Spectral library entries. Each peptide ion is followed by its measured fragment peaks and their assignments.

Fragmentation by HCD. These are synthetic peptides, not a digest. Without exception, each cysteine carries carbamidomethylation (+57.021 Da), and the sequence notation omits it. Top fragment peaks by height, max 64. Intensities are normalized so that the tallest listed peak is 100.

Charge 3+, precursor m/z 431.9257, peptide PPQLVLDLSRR
175.119	3	y1
187.144	1	?
195.113	1	b2
198.124	1	internal PQ-CO
226.119	5	internal PQ
266.172	32	y4^2
290.183	1	?
323.172	1	b3
339.202	2	internal PQL
361.221	2	?
380.227	2	y6^2
393.900	4	?
399.575	47	y10^3
401.225	2	y3-NH3
403.231	1	?
418.252	1	y3
425.922	1	precursor-H2O^3
429.761	5	y7^2
436.256	2	b4
438.269	1	internal PQLV
486.304	15	y8^2
512.765	2	?
531.335	3	y4
535.325	2	b5
541.325	2	y9-H2O^2
541.821	5	y9-NH3^2
550.333	18	y9^2
560.331	1	b10^2
569.332	2	?
579.360	2	?
589.853	2	y10-H2O^2
590.348	3	y10-NH3^2
598.859	100	y10^2
629.336	1	y5-NH3
666.383	3	internal PQLVLD
763.436	8	b7
Confidence: 0.99

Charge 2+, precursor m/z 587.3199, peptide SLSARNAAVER
112.087	9	R-NH3 immonium
115.087	6	?
116.071	7	?
129.103	5	?
131.082	4	internal SA-CO
154.061	2	?
157.109	3	y1-H2O
158.093	11	y1-NH3
159.077	5	internal SA
172.072	2	?
173.129	100	a2
175.119	93	y1
201.123	33	b2
226.118	3	?
229.117	3	internal VE
262.151	13	?
269.124	13	?
270.146	7	b3-H2O
287.135	12	y2-NH3
288.156	9	b3
298.151	6	?
304.161	8	y2
336.694	3	?
341.183	3	b4-H2O
350.691	3	b7^2
372.211	3	?
386.205	6	b8^2
399.714	4	y7-NH3^2
403.230	7	y3
408.228	2	y7^2
443.746	6	y8^2
474.267	13	y4
478.751	4	y9-NH3^2
483.233	2	?
487.258	6	y9^2
515.294	9	b5
532.320	3	?
545.305	15	y5
555.289	3	?
566.309	5	?
569.804	6	?
570.297	4	?
571.291	3	?
572.315	16	?
578.316	24	precursor-H2O^2
578.812	26	precursor-NH3^2
629.335	4	b6
642.321	6	y6-NH3
659.347	29	y6
672.377	4	a7
700.376	6	b7
743.415	7	a8
771.411	26	b8
798.421	12	y7-NH3
842.486	16	a9
869.462	13	y8-NH3
870.478	21	b9
913.447	5	?
914.482	3	?
938.474	3	?
956.492	41	y9-NH3
971.527	18	a10
999.522	24	b10
1017.533	8	?
Confidence: 0.99

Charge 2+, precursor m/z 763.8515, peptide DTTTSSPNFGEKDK
129.102	31	y1-H2O
130.087	15	y1-NH3
144.066	28	?
147.113	10	y1
157.097	15	internal SP-CO
167.082	9	internal SP-H2O
171.076	18	?
175.107	16	internal TT-CO
185.092	45	internal SP
189.087	45	a2
199.071	44	b2-H2O
203.103	16	internal TT
212.103	27	internal PN
217.082	34	b2
226.119	7	?
240.135	11	?
244.129	8	y2-H2O
254.114	26	internal SSP-H2O
256.092	8	?
262.141	24	y2
272.124	16	internal SSP
282.108	42	?
300.119	56	b3-H2O
334.138	7	internal FGE
355.162	6	?
359.171	17	internal PNF
365.146	7	?
372.225	10	y3-H2O
383.156	17	?
390.234	29	y3
401.166	29	b4-H2O
416.197	6	?
418.210	6	?
430.192	10	internal GEKD
448.181	5	internal NFGE
452.177	9	?
462.235	7	internal FGEK
467.735	13	y8^2
470.188	10	?
488.198	7	b5-H2O
511.258	6	?
517.240	5	?
519.279	9	y4
528.205	6	?
545.236	20	internal PNFGE
576.299	46	y5
577.284	9	?
632.268	5	?
673.329	17	internal PNFGEK
723.368	37	y6
770.345	8	?
788.356	15	?
806.370	7	?
820.383	8	y7-NH3
837.412	20	y7
875.389	6	?
916.452	9	y8-H2O
917.438	12	y8-NH3
934.463	100	y8
962.433	6	?
1021.495	37	y9
1108.526	43	y10
1209.572	20	y11
1310.619	9	y12
Confidence: 0.99

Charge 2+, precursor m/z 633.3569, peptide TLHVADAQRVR
110.071	32	H immonium
129.102	40	?
138.065	6	?
147.112	7	?
166.053	10	?
175.119	37	y1
187.143	14	a2
209.139	12	internal HV-CO
215.137	5	b2
237.134	21	internal HV
245.076	5	?
251.150	6	internal LH
267.101	17	?
307.140	6	?
315.195	11	y5^2
334.188	13	b3-H2O
352.197	100	b3
378.213	5	?
423.201	15	internal HVAD
423.269	5	a4
451.267	25	b4
457.764	9	y8^2
471.269	25	?
473.284	8	?
516.266	11	?
517.289	6	y9-H2O^2
517.777	53	y9-NH3^2
522.301	9	b5
526.291	92	y9^2
582.836	15	y10^2
593.299	7	?
597.290	9	?
601.322	15	?
605.799	7	?
610.825	5	?
611.345	45	?
616.330	7	?
623.787	9	?
624.359	28	precursor-H2O^2
624.847	75	precursor-NH3^2
629.385	80	y5
637.329	36	b6
659.353	9	?
727.397	15	?
744.408	12	y6
754.486	8	?
758.413	5	?
774.433	5	?
797.438	12	y7-H2O
798.425	44	y7-NH3
815.445	43	y7
839.443	9	?
854.479	7	?
896.501	6	y8-H2O
897.494	32	y8-NH3
903.441	9	?
914.512	28	y8
992.526	10	b9
1034.558	7	y9-NH3
1051.568	6	y9
1063.602	7	a10
1091.591	15	b10
1092.558	6	?
1109.612	6	?
Confidence: 0.99